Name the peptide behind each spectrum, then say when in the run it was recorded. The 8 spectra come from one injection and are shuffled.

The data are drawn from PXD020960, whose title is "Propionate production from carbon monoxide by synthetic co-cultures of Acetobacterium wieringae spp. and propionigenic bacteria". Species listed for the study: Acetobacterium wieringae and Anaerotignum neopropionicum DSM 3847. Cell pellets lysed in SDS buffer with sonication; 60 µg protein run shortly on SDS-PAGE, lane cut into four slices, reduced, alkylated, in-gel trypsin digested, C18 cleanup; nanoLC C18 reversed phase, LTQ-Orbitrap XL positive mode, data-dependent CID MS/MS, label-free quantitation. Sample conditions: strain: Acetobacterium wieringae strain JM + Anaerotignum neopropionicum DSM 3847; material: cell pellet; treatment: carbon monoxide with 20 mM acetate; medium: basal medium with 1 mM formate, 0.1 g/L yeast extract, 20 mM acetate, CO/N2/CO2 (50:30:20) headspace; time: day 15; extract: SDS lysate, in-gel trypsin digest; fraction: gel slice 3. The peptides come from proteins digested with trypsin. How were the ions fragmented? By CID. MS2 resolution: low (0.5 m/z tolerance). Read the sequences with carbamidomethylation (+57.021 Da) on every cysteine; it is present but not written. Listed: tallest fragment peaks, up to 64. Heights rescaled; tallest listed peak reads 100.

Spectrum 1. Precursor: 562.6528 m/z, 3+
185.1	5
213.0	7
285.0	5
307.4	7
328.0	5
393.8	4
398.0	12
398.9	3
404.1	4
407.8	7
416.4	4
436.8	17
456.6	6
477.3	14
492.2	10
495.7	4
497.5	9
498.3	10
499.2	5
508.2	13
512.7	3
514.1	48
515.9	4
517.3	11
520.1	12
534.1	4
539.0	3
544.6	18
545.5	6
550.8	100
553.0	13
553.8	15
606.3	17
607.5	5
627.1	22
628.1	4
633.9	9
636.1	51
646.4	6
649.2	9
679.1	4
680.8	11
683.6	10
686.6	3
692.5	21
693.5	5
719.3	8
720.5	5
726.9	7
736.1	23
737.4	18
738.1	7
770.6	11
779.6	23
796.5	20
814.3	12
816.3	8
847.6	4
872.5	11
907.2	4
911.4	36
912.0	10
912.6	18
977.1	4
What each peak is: 872.5 (y8+), 436.8 (y8++), 636.1 (y11++ +ERL), 692.5 (y12++ +I), 736.1 (y13++ +S), 779.6 (y14++ +S), 520.1 (y14+++), 814.3 (b8+), 407.8 (b8++), 911.4 (b9+ +P), 285.0 (b4-H2O+), 398.0 (b5-H2O+), 514.1 (y14-H2O+++ or b15+++), 770.6 (b15++ or y14-H2O++), 398.9 (b5-H2O+ isotope)
Proposed sequence: GASSIERLPTEIAITK
Estimated confidence: 99%
Eluted at 31.6 min

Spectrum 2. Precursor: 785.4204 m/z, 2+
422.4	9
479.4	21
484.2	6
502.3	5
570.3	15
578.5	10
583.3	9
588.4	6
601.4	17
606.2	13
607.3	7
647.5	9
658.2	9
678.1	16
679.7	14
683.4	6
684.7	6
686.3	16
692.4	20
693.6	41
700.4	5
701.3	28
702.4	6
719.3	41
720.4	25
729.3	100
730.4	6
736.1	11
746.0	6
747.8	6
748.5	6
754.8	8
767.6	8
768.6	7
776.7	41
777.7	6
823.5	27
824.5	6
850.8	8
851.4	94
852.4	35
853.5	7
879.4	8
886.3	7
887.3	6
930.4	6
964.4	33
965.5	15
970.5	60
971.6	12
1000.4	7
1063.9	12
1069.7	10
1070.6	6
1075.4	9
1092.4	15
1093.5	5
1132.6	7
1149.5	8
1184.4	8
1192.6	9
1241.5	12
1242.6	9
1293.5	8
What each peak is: 570.3 (y4+), 683.4 (y5+ +L), 851.4 (y7+ +PA), 964.4 (y8+ +I), 1192.6 (y10+ +EV), 1293.5 (y11+ +T), 647.5 (y11++), 606.2 (b5+), 719.3 (b6+ +I), 1000.4 (b9+ +PAL), 588.4 (b5-H2O+), 701.3 (b6-H2O+), 776.7 (precursor-H2O++), 607.3 (b5+ isotope), 720.4 (b6+ isotope), 852.4 (y7+ isotope), 965.5 (y8+ isotope)
Proposed sequence: YLTEVIPALM(ox)EKF
Estimated confidence: 99%
Eluted at 46.2 min

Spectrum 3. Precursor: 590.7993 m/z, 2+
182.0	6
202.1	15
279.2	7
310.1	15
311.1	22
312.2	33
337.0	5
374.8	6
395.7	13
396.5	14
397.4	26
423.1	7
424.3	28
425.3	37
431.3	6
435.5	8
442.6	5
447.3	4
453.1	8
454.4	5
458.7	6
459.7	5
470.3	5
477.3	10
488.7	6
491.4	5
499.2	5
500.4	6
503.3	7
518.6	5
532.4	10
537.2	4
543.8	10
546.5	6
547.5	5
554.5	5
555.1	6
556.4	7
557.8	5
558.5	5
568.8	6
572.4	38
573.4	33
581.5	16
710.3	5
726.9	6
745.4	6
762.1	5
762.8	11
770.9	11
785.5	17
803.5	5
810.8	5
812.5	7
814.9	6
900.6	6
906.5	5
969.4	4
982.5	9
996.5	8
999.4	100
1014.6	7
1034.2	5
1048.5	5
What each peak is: 182.0 (y1+ +Y), 396.5 (y3+ +DV), 996.5 (y8+), 558.5 (b5+), 785.5 (b7+ +NL), 900.6 (b8+ +D), 999.4 (b9+ +V), 982.5 (b9-NH3+)
Proposed sequence: AIPFENLDVY
Estimated confidence: 98%
Eluted at 46.2 min

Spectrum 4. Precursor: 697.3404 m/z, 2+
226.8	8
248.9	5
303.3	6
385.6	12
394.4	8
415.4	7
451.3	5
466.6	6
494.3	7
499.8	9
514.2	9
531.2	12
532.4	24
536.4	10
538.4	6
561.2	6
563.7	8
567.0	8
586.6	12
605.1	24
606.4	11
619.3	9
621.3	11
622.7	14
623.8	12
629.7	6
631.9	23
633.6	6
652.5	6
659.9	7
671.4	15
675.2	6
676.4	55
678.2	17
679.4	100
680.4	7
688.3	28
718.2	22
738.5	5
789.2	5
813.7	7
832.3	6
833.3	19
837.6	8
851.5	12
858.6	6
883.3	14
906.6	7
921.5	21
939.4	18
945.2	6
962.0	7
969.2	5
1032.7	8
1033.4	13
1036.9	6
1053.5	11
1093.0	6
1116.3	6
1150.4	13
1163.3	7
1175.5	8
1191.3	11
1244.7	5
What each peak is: 561.2 (y6+), 676.4 (y7+ +D), 605.1 (b5+), 718.2 (b6+ +L), 833.3 (b7+ +D), 1033.4 (b9+ +SL), 1191.3 (b11+ +GT), 688.3 (precursor-H2O++)
Proposed sequence: MVQDMLDSLGTAL
Estimated confidence: 99%
Eluted at 50.7 min

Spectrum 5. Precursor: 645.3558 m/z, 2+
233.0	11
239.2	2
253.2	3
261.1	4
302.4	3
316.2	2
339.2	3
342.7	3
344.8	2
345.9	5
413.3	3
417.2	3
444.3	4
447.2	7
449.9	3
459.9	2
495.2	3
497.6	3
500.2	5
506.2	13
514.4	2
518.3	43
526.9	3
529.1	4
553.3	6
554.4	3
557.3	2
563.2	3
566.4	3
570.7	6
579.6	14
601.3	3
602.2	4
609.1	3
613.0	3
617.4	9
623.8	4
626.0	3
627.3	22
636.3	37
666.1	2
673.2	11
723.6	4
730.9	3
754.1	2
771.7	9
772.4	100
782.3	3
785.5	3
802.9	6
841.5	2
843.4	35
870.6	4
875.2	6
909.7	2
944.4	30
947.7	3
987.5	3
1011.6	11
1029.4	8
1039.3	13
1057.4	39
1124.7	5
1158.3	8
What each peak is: 447.2 (y4+), 518.3 (y5+ +A), 617.4 (y6+ +V), 1029.4 (y10+), 261.1 (b2+ +LF), 602.2 (b5+ +PED), 673.2 (b6+ +A), 772.4 (b7+ +V), 843.4 (b8+ +A), 944.4 (b9+ +T), 1057.4 (b10+ +I), 500.2 (y5-H2O+), 785.5 (y8-H2O+), 1011.6 (y10-H2O+), 1039.3 (b10-H2O+), 233.0 (y2+ or a2+), 636.3 (precursor-H2O++)
Proposed sequence: LFPEDAVATITL
Estimated confidence: 99%
Eluted at 50.8 min

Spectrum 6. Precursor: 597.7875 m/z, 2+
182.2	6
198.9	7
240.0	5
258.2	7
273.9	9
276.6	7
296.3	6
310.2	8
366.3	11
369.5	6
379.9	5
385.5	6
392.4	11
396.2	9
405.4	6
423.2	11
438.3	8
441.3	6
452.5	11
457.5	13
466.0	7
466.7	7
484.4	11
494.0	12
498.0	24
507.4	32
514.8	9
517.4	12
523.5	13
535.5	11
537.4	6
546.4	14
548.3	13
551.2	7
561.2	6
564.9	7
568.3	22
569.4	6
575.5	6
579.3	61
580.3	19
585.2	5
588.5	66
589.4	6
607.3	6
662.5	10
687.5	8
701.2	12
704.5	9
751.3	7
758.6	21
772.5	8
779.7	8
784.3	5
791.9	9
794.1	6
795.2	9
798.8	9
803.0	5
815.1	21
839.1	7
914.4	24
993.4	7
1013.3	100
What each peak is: 182.2 (y1+ +Y), 494.0 (y4+ +NVV), 607.3 (y5+ +L), 701.2 (b7+), 815.1 (b8+ +N), 914.4 (b9+ +V), 1013.3 (b10+ +V), 588.5 (precursor-H2O++)
Proposed sequence: NGETDALNVVY
Estimated confidence: 99%
Eluted at 34.3 min

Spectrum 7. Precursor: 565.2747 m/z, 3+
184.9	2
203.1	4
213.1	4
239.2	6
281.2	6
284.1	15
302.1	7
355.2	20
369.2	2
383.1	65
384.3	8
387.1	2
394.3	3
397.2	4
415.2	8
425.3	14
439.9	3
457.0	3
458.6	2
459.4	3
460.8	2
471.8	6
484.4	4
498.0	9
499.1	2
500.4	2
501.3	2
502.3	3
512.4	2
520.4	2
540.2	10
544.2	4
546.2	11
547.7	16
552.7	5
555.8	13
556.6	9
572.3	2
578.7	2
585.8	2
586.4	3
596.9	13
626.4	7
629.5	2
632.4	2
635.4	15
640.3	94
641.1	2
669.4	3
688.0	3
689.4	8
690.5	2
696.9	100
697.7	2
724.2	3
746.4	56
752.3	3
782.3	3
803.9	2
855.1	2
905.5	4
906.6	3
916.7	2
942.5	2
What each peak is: 425.3 (y4+), 572.3 (y5+ +M(ox)), 782.3 (y7+ +PL), 942.5 (y8+ +C), 471.8 (y8++), 540.2 (y9++ +H), 596.9 (y10++ +L), 640.3 (y11++ +S), 696.9 (y12++ +I), 746.4 (y13++ +V), 498.0 (y13+++), 803.9 (y14++ +D), 203.1 (b2+ +SD), 302.1 (b3+ +V), 415.2 (b4+ +I), 502.3 (b5+ +S), 752.3 (b7+ +LH), 635.4 (b11++), 239.2 (y2-H2O+), 284.1 (b3-H2O+), 397.2 (b4-H2O+)
Proposed sequence: SDVISLHCPLM(ox)PATH
Estimated confidence: 99%
Eluted at 28.9 min

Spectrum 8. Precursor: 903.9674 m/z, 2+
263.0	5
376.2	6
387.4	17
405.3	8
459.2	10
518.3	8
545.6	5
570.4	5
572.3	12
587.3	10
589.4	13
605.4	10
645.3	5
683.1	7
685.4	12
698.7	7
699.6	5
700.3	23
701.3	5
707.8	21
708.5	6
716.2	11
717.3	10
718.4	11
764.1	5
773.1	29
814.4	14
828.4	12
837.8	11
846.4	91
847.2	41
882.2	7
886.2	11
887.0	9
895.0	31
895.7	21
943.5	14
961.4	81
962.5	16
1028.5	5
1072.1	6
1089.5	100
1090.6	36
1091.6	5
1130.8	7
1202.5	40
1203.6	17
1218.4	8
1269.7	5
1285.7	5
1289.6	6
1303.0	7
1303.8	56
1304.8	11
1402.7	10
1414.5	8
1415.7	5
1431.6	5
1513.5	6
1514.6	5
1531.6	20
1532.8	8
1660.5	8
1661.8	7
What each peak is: 405.3 (y3+ +EEK), 518.3 (y4+ +L), 589.4 (y5+ +A), 846.4 (y7+ +EQ), 961.4 (y8+ +D), 1089.5 (y9+ +K), 1202.5 (y10+ +I), 1303.8 (y11+ +T), 1431.6 (y12+ +Q), 773.1 (y13++ +L), 263.0 (b2+ +DF), 376.2 (b3+ +L), 605.4 (b5+ +QT), 718.4 (b6+ +I), 1218.4 (b10+), 1289.6 (b11+ +A), 645.3 (b11++), 1402.7 (b12+ +L), 1531.6 (b13+ +E), 572.3 (y5-NH3+), 1285.7 (y11-H2O+), 587.3 (b5-H2O+), 943.5 (b8-H2O+), 700.3 (b6-H2O+ or y6-NH3+), 828.4 (b7-H2O+ or y7-H2O+), 895.0 (precursor-H2O++), 847.2 (y7+ isotope), 962.5 (y8+ isotope), 1090.6 (y9+ isotope), 1203.6 (y10+ isotope), 1304.8 (y11+ isotope), 1532.8 (b13+ isotope)
Proposed sequence: DFLQTIKDEQALEEK
Estimated confidence: 99%
Eluted at 38.5 min